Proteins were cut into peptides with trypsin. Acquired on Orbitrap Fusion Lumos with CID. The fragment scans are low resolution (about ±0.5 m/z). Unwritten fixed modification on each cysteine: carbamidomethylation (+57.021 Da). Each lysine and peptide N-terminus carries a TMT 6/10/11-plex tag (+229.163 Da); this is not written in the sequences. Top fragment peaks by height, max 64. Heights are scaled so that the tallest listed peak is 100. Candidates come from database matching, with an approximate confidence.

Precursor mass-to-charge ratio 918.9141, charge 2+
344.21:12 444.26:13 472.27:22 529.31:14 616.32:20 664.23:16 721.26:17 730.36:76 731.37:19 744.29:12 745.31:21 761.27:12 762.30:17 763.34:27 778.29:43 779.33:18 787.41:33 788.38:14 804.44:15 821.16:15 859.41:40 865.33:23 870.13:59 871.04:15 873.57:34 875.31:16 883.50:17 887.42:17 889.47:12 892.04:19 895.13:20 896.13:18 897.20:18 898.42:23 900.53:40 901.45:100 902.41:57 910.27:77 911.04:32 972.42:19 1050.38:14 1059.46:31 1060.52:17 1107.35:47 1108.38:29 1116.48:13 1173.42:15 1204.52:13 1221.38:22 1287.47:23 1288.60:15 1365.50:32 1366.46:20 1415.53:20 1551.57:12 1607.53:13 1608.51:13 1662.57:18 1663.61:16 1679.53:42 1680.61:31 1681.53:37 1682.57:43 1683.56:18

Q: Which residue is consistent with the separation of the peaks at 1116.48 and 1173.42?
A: They sit 56.94 apart, and that matches glycine (G) (residue mass 57.02).

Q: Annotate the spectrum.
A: 910.27 = precursor-18^2; 730.36 = b6; 1107.35 = y11; 778.29 = y7; 787.41 = b7; 1365.50 = y14; 1059.46 = b10; 1108.38 = y11 13C; 865.33 = y8; 898.42 = b8-17; 1287.47 = b13; 1221.38 = y12; 472.27 = b3; 1415.53 = b14; 616.32 = b5; 1366.46 = y14 13C; 731.37 = b6 13C; 972.42 = b9; 779.33 = y7 13C; 1662.57 = b16; 887.42 = a8; 1060.52 = b10 13C; 721.26 = y6; 1663.61 = b16 13C; 664.23 = y5; 1288.60 = b13 13C; 1173.42 = b12; 529.31 = b4; 1050.38 = y10; 788.38 = b7 13C; 1116.48 = b11; 1204.52 = y12-17; 444.26 = a3; 761.27 = y7-17; 344.21 = b2

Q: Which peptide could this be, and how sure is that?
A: GGQGSNGQGSGGNQCSR (confidence 99%)